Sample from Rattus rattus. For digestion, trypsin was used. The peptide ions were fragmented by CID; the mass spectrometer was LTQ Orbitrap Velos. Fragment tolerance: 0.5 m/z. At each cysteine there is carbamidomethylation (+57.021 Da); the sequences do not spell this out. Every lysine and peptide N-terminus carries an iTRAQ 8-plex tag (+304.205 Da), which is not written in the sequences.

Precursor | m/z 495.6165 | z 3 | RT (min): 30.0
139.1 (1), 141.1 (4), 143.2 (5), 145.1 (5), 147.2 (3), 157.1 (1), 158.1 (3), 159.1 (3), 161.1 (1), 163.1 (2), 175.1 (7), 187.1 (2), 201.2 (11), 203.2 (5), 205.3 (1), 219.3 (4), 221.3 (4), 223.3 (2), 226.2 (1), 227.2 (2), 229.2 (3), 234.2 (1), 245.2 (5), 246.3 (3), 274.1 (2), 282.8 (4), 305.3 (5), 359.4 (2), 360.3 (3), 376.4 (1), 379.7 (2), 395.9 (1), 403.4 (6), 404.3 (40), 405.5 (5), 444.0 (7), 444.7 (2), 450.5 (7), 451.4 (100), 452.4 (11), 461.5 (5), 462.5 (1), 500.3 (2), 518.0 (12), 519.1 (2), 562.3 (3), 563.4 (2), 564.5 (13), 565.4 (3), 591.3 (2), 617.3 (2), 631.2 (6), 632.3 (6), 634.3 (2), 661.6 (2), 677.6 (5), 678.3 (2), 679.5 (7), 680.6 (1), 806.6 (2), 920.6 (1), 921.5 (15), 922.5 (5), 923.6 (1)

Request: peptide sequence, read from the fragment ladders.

Since the precursor at m/z 495.6165 has charge 3+, its neutral mass is 1483.828 Da.

The y series goes from the C-terminus, and its starting value is water plus a proton (19.018):
y1 451.4: +432.4 = K(+304.21)
y2 564.5: +113.1 = L/I
y3 679.5: +115.0 = D
The last y ion falls 805.3 short of MH+, which corresponds to a gap that this step does not resolve

We read the b series from the N-terminus, starting from a proton (1.007):
b1 404.3: +403.3 = V with the terminal +304.21
b3 562.3: +158.0 = perhaps A + S, or G + T (order unknown)
b4 677.6: +115.3 = D
b6 921.5: +243.9 = perhaps D + E, or F + P, or L/I + M, or M(+15.99) + P (order unknown)
The last b ion falls 545.3 short of MH+ minus water, which corresponds to perhaps K(+304.21) + L/I (order unknown)

The complement of y 679.5 lies 128.7 from b 677.6: E

The steps fix V(158.0 Da)DEDLK, where a mass stands for residues that they leave open. L is written for L/I.

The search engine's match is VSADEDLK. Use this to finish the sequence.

158.0 = SA (calculated 158.069)
Total: 1483.834 Da calculated, 1483.828 Da from the precursor.

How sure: 98%
Labelled peaks: 282.8 = y(2)²⁺, 404.3 = b(1), 405.5 = b(1) M+1, 451.4 = y(1), 452.4 = y(1) M+1, 461.5 = b(6)²⁺, 518.0 = b(7)²⁺, 562.3 = b(3), 563.4 = b(3) M+1, 564.5 = y(2), 565.4 = y(2) M+1, 661.6 = y(3)-H2O, 677.6 = b(4), 679.5 = y(3), 680.6 = y(3) M+1, 921.5 = b(6), 922.5 = b(6) M+1